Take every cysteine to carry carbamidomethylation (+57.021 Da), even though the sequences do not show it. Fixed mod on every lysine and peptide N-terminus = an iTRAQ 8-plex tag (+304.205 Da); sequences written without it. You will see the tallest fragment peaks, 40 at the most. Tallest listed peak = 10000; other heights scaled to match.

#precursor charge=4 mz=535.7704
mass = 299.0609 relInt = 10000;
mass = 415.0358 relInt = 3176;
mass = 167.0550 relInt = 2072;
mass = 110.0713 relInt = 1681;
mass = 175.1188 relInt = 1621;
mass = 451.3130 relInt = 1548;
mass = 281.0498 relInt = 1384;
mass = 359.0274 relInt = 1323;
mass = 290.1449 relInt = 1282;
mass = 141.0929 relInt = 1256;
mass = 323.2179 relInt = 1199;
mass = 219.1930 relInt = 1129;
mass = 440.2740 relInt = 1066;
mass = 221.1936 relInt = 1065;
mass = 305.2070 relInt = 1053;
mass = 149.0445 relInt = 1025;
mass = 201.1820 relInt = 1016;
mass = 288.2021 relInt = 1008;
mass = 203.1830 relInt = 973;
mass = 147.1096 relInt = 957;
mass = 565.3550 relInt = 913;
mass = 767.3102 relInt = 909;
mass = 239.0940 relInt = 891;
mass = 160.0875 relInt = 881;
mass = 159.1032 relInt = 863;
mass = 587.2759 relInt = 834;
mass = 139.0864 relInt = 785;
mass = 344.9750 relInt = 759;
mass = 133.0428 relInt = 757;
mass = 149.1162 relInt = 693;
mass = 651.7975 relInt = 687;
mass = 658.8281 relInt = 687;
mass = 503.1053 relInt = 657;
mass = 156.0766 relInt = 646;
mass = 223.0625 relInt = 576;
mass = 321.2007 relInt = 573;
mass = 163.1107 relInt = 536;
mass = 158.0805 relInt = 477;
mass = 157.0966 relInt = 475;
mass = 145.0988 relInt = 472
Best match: THNHYTDECLNK [50%]
Observed mass: 2139.052 Da
Assigned peaks: 451.3130 -> y1 +K | 565.3550 -> y2 +N | 587.2759 -> b7²⁺ | 651.7975 -> b8²⁺ +E | 110.0713 -> H immonium | 133.0428 -> C(cam) immonium

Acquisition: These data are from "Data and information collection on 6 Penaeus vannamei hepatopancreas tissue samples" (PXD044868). Sample from Penaeus vannamei. Sample conditions: material: hepatopancreas; treatment: white spot syndrome virus infection; time: 12 h post infection. Proteins were digested with trypsin. Run on Q Exactive HF.